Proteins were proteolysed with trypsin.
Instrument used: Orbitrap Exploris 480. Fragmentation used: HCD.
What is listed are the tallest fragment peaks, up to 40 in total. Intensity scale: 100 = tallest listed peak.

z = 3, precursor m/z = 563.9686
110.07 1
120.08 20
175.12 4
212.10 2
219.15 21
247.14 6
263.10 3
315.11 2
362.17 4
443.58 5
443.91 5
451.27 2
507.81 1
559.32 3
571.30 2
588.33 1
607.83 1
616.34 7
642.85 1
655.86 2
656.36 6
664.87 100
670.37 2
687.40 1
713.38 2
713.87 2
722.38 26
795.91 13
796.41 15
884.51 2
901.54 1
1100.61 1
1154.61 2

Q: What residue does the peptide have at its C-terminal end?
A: R (arginine).

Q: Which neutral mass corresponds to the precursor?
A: 1688.884 Da, obtained as 3 × (m/z − 1.00728).

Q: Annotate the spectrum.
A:
y11 2+ 664.87
y12 2+ 722.38
a2 219.15
immonium F 120.08
y13 2+ isotope 796.41
y13 2+ 795.91
y10 2+ 616.34
b2 247.14
y11-NH3 2+ 656.36
y11 3+ isotope 443.91
y11 3+ 443.58
y1 175.12
b3 362.17
y9 2+ 559.32
int FD 263.10
y7-NH3 884.51
y5-NH3 670.37
y12-NH3 2+ 713.87
y7 2+ 451.27
int PNC 315.11
int PN 212.10
y4-NH3 571.30
y12-H2O 2+ 713.38
y11-H2O 2+ 655.86
y8 2+ 507.81
y10-NH3 2+ 607.83
y7 901.54
y9-NH3 1100.61
y4 588.33
y5 687.40

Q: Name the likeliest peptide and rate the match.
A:
  VFDPNCLTIVWARR: near certain